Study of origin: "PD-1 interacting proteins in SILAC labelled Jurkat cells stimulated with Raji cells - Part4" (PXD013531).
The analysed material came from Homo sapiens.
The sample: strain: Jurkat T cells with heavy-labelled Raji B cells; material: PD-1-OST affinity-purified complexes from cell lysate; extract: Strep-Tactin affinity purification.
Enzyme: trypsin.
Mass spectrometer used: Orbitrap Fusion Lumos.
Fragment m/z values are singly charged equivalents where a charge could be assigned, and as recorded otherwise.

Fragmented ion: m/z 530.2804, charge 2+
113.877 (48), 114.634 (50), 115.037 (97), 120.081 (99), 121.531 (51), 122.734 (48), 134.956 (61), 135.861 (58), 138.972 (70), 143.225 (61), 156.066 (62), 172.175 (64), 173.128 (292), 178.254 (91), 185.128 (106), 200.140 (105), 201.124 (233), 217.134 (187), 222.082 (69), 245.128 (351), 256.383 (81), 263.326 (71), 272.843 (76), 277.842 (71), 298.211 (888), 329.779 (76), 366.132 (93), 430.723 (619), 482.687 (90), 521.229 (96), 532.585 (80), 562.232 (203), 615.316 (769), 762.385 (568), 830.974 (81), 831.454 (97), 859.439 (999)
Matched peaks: 185.128 -> y1 +R(+10.01), 298.211 -> y2 +I, 615.316 -> y5 +MAD, 762.385 -> y6 +F, 859.439 -> y7 +P, 201.124 -> b2 +LS, 173.128 -> a2, 217.134 -> int PF-CO, 245.128 -> int PF, 562.232 -> int PFMAD, 120.081 -> F immonium
Sequences that fit: {"LSPFMADIR(+10.01)": "99%"}
Modified residues: a heavy SILAC label on R9 | Molecular formula: C41[13C]6H76N8[15N]4O13S | Monoisotopic mass: 1058.5458 Da | Precursor mass error: +0.4 ppm | From protein: Filamin-A (FLNA, P21333) | Position in protein: 656-664 | Species: Homo sapiens